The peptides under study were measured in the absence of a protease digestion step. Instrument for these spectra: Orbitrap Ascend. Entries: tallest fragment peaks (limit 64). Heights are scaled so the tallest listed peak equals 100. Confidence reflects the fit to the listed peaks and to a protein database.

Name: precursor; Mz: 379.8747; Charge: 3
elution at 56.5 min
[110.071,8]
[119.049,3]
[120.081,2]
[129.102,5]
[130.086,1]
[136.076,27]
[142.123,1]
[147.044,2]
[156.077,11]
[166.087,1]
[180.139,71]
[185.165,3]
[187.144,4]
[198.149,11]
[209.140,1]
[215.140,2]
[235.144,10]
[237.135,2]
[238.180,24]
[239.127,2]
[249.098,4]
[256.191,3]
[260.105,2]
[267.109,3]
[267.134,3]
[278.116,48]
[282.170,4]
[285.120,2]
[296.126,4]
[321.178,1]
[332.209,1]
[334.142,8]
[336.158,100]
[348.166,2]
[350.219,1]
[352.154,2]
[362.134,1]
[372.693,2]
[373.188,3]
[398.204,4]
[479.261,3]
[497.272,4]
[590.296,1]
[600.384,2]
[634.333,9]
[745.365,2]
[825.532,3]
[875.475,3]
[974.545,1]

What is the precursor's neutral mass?
Computed: 1136.602 Da. Method: (m/z − 1.00728) × 3.

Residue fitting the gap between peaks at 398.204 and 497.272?
It works out to 99.068, which fits valine (V) (residue mass 99.068).

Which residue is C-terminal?
Histidine, written H.

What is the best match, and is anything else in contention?
1. YVIQHVLEH: near certain

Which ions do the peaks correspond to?
136.076  immonium Y
156.077  y1
235.144  a2
634.333  y5
110.071  immonium H
398.204  y3
497.272  y4
875.475  y7
479.261  y4-H2O
267.109  y2-H2O
373.188  y6-NH3 2+
372.693  y6-H2O 2+
745.365  y6-NH3
285.120  y2
974.545  y8
321.178  b5 2+
350.219  HVL internal

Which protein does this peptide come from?
Pumilio homolog 1 (PUM1, Q14671), residues 1044 to 1052; number of other genes with the same peptide: 1.

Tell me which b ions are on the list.
b5.

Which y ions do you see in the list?
y1, y2, y3, y4, y5, y7 and y8.